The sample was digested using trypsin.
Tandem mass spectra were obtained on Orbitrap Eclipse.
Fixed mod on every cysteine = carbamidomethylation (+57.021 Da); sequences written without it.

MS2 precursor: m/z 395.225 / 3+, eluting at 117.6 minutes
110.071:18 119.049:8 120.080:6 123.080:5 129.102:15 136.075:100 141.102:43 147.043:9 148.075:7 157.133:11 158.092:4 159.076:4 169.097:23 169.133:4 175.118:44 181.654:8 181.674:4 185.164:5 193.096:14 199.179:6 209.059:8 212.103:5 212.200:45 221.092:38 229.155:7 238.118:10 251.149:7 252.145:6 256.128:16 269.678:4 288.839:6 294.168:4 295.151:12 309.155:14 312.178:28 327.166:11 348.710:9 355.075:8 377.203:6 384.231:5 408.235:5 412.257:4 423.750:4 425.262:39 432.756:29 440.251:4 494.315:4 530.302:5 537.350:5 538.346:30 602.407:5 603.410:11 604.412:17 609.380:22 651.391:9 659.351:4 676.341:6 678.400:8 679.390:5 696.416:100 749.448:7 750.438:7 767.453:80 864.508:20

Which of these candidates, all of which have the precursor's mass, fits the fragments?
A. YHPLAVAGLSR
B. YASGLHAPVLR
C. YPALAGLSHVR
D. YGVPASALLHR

D, sequence YGVPASALLHR.

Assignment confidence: 99%
Matched peaks: 110.071 -> H immonium; 136.075 -> Y immonium; 141.102 -> int(PA-CO); 158.092 -> y1-NH3; 159.076 -> int(AS); 169.097 -> int(PA); 175.118 -> y1; 193.096 -> a2; 221.092 -> b2; 238.118 -> int(PAS-H2O); 251.149 -> int(LH); 256.128 -> int(PAS); 269.678 -> y4^2; 288.839 -> y8^3; 294.168 -> y2-H2O; 295.151 -> y2-NH3; 312.178 -> y2; 327.166 -> int(PASA); 348.710 -> y6^2; 384.231 -> y7^2; 408.235 -> y3-NH3; 423.750 -> y8-H2O^2; 425.262 -> y3; 432.756 -> y8^2; 440.251 -> int(PASAL); 538.346 -> y4; 609.380 -> y5; 678.400 -> y6-H2O; 679.390 -> y6-NH3; 696.416 -> y6; 749.448 -> y7-H2O; 767.453 -> y7; 864.508 -> y8